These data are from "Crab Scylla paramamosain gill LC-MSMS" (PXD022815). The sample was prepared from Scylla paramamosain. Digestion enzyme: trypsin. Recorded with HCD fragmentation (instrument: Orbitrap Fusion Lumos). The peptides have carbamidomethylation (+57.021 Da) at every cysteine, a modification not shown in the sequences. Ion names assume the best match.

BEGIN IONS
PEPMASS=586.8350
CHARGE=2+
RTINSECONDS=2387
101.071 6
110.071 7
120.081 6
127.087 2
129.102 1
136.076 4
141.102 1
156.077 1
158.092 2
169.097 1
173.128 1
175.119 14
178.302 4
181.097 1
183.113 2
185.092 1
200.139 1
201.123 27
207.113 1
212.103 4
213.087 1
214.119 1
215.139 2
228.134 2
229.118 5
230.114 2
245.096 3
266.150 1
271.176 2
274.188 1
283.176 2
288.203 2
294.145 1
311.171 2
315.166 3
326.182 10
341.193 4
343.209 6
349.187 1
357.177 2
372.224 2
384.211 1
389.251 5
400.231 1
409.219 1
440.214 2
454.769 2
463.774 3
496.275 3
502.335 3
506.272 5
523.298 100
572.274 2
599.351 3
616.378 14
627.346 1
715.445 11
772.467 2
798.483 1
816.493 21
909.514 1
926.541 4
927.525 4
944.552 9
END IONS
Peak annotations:
ion	m/z
imm. Q	101.07
y1-NH3	158.09
y1	175.12
a2	201.12
b2	229.12
y2-NH3	271.18
y2	288.20
internal-TVN	315.17
b3	357.18
y3-NH3	372.22
y3	389.25
b4-H2O	440.21
y8-H2O++	463.77
y4	502.34
y5-NH3	599.35
y5	616.38
y6	715.45
y7-H2O	798.48
y7	816.49
y8-H2O	926.54
y8-NH3	927.53
y8	944.55
Peptide: DLQTVNITLR
Probability correct: 0.99
Modifications: none | Chemical formula: C50H89N15O17 | Bond coverage: 8 of 9 | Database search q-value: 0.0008 | Neutral mass: 1171.655 Da